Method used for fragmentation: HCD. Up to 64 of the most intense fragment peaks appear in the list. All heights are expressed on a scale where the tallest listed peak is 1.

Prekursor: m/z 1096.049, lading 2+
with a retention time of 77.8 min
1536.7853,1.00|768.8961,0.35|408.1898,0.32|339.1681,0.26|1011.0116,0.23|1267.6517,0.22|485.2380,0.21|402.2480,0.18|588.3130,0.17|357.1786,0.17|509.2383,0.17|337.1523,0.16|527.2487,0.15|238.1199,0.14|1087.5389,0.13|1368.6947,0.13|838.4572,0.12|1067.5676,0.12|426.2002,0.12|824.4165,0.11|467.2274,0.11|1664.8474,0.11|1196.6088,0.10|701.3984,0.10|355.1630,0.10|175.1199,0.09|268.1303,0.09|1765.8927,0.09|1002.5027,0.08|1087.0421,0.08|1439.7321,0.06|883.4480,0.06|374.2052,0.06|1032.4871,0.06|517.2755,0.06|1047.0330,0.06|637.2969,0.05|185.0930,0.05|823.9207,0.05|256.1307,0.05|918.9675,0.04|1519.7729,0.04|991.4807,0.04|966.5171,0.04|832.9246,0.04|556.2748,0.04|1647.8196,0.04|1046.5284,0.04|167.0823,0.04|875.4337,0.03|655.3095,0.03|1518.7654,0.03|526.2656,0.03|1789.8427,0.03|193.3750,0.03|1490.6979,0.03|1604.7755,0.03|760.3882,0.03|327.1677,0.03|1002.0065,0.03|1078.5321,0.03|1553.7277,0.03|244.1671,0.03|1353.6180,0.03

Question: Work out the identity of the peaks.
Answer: y1+ at 175.1199; y3+ at 402.2480; y4+ at 517.2755; y5+ at 588.3130; y6+ at 701.3984; y7+ at 838.4572; y8+ at 966.5171; y9+ at 1067.5676; y10+ at 1196.6088; y11+ at 1267.6517; y12+ at 1368.6947; y13+ at 1439.7321; y14+ at 1536.7853; y14++ at 768.8961; y15+ at 1664.8474; y15++ at 832.9246; y16+ at 1765.8927; y16++ at 883.4480; y17++ at 918.9675; y19++ at 1011.0116; y20++ at 1046.5284; b3+ at 268.1303; b4+ at 355.1630; b5+ at 426.2002; b6+ at 527.2487; b7+ at 655.3095; b15+ at 1490.6979; b18+ at 1789.8427; y14-H2O+ at 1518.7654; y14-NH3++ at 760.3882; y15-NH3+ at 1647.8196; y15-H2O++ at 823.9207; y15-NH3++ at 824.4165; y19-H2O++ at 1002.0065; y19-NH3++ at 1002.5027; b4-H2O+ at 337.1523; b5-H2O+ at 408.1898; b6-H2O+ at 509.2383; b7-H2O+ at 637.2969; a4+ at 327.1677; precursor-H2O++ at 1087.0421; precursor-NH3++ at 1087.5389; int PS-H2O at 167.0823; int PS at 185.0930; int APS-H2O at 238.1199; int APS at 256.1307; int PSAT at 357.1786; int PSATQ at 485.2380; y20++ iso1 at 1047.0330; y14-H2O+ iso1 at 1519.7729

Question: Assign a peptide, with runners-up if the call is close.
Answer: [Acetyl]-GAPSATQPATAETQHIADQVR
Chance of being right: 0.99

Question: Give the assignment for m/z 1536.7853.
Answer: m/z 1536.7853 is due to y14+, that is, the last 14 residues (PATAETQHIADQVR), charge 1+.